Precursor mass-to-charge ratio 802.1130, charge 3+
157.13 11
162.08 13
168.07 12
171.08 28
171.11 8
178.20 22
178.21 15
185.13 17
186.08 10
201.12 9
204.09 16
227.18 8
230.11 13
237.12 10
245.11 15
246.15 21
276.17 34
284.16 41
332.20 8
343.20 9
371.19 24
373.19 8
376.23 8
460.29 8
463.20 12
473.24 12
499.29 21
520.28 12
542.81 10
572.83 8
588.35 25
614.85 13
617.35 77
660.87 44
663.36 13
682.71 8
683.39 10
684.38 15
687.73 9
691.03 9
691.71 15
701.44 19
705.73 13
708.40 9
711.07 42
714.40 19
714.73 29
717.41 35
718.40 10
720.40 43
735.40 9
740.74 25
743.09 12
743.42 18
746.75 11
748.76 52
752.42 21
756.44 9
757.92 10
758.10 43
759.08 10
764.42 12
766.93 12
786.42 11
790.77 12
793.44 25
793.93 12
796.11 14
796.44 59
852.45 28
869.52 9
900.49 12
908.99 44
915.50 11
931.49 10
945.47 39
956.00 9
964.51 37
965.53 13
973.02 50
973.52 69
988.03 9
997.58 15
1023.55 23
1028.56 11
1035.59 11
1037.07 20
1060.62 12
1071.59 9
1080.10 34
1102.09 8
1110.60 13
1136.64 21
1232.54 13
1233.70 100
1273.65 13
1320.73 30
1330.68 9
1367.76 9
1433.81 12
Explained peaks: 157.13 is a2, 185.13 is b2, 246.15 is y2, 332.20 is b3, 343.20 is internal-QIT, 460.29 is b4, 588.35 is b5, 614.85 is y10^2+, 663.36 is y11-H2O^2+, 691.71 is y18^3+, 701.44 is b6, 740.74 is y19^3+, 764.42 is y20^3+, 796.11 is precursor-H2O^3+, 796.44 is precursor-NH3^3+, 852.45 is y15^2+, 900.49 is b16-NH3^2+, 908.99 is b16^2+, 964.51 is y17-NH3^2+, 973.02 is y17^2+, 973.52 is y17^2+ M+1, 1023.55 is b18^2+, 1028.56 is y18-NH3^2+, 1037.07 is y18^2+, 1080.10 is b19^2+, 1102.09 is y19-NH3^2+, 1110.60 is y19^2+, 1136.64 is b20^2+, 1273.65 is b12-NH3
Candidates, best first: {"LAFKQITTASDNLRKETQLIN": "99%"}
Precursor error: +2.1 ppm; Intensity explained: 33%; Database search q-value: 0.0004; Protein: Uncharacterized protein (LOC112291799, A0A2K1JIX3); Residues: 33-53; Species: Physcomitrium patens; Residues the ladder does not order: T7-D11, N12-E16, T17-Q18

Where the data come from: The analysed material came from Physcomitrium patens. Peptidomic mass spectrometry of the moss Physcomitrella patens was used to validate translation of small open reading frames predicted in long non-coding RNAs. Recorded for this sample: material: gametophore; extract: endogenous peptides. Undigested sample; no protease applied. Run on Q Exactive HF, fragmented with HCD.